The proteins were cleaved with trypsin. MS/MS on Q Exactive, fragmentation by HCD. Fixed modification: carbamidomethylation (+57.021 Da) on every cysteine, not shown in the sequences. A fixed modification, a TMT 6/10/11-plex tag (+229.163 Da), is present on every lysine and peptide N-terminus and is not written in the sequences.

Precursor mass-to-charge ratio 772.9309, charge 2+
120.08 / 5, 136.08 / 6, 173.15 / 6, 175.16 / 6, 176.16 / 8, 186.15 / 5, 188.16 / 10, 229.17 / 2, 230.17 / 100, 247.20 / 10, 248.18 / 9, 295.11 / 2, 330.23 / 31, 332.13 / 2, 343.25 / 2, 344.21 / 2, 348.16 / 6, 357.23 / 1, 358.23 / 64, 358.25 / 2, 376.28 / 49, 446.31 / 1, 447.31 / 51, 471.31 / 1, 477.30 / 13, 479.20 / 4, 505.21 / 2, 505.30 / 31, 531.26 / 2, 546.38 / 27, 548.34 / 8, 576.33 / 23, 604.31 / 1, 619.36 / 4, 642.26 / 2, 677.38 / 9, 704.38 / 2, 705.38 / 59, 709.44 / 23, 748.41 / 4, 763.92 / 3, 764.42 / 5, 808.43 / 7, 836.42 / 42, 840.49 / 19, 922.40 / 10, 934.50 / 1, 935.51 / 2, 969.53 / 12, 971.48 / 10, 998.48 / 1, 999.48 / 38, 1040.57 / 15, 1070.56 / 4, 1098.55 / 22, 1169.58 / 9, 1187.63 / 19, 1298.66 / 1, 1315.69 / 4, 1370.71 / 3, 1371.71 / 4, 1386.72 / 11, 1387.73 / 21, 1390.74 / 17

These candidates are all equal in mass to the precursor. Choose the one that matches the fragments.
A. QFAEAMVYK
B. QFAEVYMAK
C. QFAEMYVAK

Answer: C
Matched b and y ions by option: 10 for A, 12 for B and 16 for C.

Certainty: 99%
Labelled peaks:
m/z 120.08: immonium F
m/z 136.08: immonium Y
m/z 230.17: intact tag
m/z 295.11: internal-MY
m/z 330.23: a1
m/z 332.13: internal-AEM
m/z 348.16: internal-FAE
m/z 358.23: b1
m/z 376.28: y1
m/z 447.31: y2
m/z 477.30: a2
m/z 479.20: internal-FAEM
m/z 505.30: b2
m/z 546.38: y3
m/z 548.34: a3
m/z 576.33: b3
m/z 677.38: a4
m/z 705.38: b4
m/z 709.44: y4
m/z 763.92: p-H2O^2
m/z 764.42: p-NH3^2
m/z 836.42: b5
m/z 840.49: y5
m/z 969.53: y6
m/z 971.48: a6
m/z 999.48: b6
m/z 1040.57: y7
m/z 1070.56: a7
m/z 1098.55: b7
m/z 1169.58: b8
m/z 1187.63: y8